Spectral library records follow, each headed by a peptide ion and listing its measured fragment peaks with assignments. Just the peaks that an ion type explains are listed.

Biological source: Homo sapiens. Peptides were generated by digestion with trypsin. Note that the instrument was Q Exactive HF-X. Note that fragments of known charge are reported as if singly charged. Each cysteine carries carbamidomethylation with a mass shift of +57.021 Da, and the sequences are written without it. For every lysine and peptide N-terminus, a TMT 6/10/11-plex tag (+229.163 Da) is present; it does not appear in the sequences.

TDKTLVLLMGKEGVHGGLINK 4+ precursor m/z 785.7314
102.055  24 <Imm-E>
110.072  272 <Imm-H>
228.135  28 <int GGL>
230.171  853 <cleaved tag>
252.110  26 <int HGG>
331.219  42 <b1>
365.195  34 <int HGGL>
376.277  196 <y1>
446.246  179 <b2>
473.292  21 <y2-NH3>
490.320  256 <y2>
601.353  36 <int GKEG>
603.405  168 <y3>
773.513  102 <y5>
803.504  51 <b3>
830.533  343 <y6>
876.558  61 <a4>
904.552  186 <b4>
967.592  316 <y7>
989.643  224 <a5>
1017.638  467 <b5>
1088.711  120 <a6>
1116.707  576 <b6>
1123.683  72 <y9>
1201.797  45 <a7>
1229.791  522 <b7>
1252.725  28 <y10>
1342.876  244 <b8>
1473.917  66 <b9>
1667.006  124 <y12>
2017.232  81 <b12>
2024.216  141 <y15>
2074.261  287 <b13>
2310.388  128 <b15>
3139.917  999 <precursor>
ID confidence: 0.99

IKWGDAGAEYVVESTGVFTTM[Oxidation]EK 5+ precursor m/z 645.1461
102.055  127 <Imm-E>
104.053  42 <Imm-M>
120.081  370 <Imm-F>
136.076  734 <Imm-Y>
230.171  527 <cleaved tag>
258.146  50 <int TGV>
315.260  45 <a1>
343.255  106 <b1>
376.277  485 <y1>
487.309  96 <y2-H2O>
505.320  371 <y2>
588.357  109 <y3-CH4SO>
652.355  99 <y3>
689.403  64 <y4-CH4SO>
700.514  39 <b2>
753.403  46 <y4>
790.454  61 <y5-CH4SO>
854.450  51 <y5>
937.521  69 <y6-CH4SO>
1001.519  41 <y6>
1058.643  256 <b5>
1129.678  43 <b6>
1186.701  260 <b7>
1229.744  99 <a8>
1257.739  311 <b8>
1358.787  140 <a9>
1386.782  999 <b9>
1521.851  96 <a10>
1549.846  524 <b10>
1648.916  153 <b11>
ID confidence: 0.99